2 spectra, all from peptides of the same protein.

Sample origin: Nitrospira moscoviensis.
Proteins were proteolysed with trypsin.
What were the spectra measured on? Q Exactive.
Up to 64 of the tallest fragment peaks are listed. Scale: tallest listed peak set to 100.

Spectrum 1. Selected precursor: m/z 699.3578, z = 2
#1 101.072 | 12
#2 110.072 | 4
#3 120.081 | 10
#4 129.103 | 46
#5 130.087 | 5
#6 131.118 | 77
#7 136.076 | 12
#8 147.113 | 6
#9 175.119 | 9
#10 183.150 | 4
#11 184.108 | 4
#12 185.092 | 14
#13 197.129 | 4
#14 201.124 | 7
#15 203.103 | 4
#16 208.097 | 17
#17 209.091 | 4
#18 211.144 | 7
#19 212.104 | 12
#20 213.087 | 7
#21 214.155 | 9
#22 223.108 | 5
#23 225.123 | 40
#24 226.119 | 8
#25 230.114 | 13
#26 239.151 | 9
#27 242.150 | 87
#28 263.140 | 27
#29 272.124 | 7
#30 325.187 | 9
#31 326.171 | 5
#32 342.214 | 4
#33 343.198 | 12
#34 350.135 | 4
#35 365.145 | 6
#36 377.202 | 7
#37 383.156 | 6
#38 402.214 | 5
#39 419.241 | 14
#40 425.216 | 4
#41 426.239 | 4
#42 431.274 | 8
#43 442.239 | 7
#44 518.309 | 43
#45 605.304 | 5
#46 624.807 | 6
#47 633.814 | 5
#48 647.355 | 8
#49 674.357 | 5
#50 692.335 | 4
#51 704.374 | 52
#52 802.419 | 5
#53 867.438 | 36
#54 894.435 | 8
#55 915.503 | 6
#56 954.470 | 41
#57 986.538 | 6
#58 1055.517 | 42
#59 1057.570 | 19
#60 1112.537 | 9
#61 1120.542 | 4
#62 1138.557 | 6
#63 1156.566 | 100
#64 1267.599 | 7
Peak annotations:
263.14: y2 +PF
419.24: y3 +R
518.31: y4 +V
647.36: y5 +E
704.37: y6 +G
867.44: y7 +Y
954.47: y8 +S
1055.52: y9 +T
1156.57: y10 +T
242.15: b2 +IQ
343.20: b3 +T
402.21: y3-NH3
425.22: y7-H2O^2+
1138.56: y10-H2O
1267.60: y11-NH3
633.81: y11-H2O^2+
225.12: b2-NH3
325.19: b3-H2O
326.17: b3-NH3
426.24: b4-H2O
214.16: a2
185.09: internal TT-H2O
203.10: internal TT
212.10: internal QT-H2O
230.11: internal QT
350.14: internal YGE
442.24: internal GEVR
101.07: Q immonium
120.08: F immonium
136.08: Y immonium
Matches: {"IQTTSYGEVRPF": "confident"}

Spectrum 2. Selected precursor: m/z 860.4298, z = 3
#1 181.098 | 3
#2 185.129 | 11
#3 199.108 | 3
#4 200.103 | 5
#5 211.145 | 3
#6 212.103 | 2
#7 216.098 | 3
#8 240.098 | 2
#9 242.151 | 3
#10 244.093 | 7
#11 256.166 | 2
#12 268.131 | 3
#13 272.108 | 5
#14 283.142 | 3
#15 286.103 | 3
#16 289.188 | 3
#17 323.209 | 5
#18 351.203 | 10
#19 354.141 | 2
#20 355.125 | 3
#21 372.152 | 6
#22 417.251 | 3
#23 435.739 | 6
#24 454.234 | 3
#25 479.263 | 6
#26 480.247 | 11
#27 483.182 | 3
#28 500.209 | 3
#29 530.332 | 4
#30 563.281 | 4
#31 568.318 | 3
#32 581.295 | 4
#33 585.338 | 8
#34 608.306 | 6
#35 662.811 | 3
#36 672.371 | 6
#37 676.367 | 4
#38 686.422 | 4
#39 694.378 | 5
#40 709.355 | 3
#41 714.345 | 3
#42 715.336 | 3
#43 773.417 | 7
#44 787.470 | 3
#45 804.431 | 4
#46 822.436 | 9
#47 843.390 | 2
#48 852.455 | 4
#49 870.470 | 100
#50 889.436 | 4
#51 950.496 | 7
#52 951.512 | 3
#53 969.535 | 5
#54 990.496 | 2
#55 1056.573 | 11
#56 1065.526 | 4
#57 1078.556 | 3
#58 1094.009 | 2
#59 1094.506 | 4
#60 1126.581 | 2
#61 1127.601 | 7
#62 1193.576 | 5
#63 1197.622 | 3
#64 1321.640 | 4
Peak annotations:
417.25: y3 +IER
585.34: y5 +PA
672.37: y6 +S
773.42: y7 +T
870.47: y8 +P
435.74: y8^2+
969.54: y9 +V
1056.57: y10 +S
1127.60: y11 +A
283.14: b4
479.26: b6 +PV
608.31: b7 +E
709.36: b8 +T
822.44: b9 +I
950.50: b10 +Q
1078.56: b11 +Q
1193.58: b12 +D
1321.64: b13 +Q
852.46: y8-H2O
804.43: b9-H2O
181.10: internal PT-H2O
185.13: internal AI
199.11: internal PT
216.10: internal QD-CO
242.15: internal IQ
244.09: internal QD
351.20: internal PGPV
372.15: internal QQD
454.23: internal PTSPA
480.25: internal PGPVE
500.21: internal QQDQ
581.30: internal PGPVET
Matches: {"GAPGPVETIQQDQMASVPTSPAIER": "confident"}

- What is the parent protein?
  Peptidoglycan-associated lipoprotein (pal, A0A0K2GHI1).

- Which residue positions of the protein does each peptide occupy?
  GAPGPVETIQQDQMASVPTSPAIER (46-70), IQTTSYGEVRPF (202-213).

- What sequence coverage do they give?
  Coverage by residue: 37 of 233 (16%).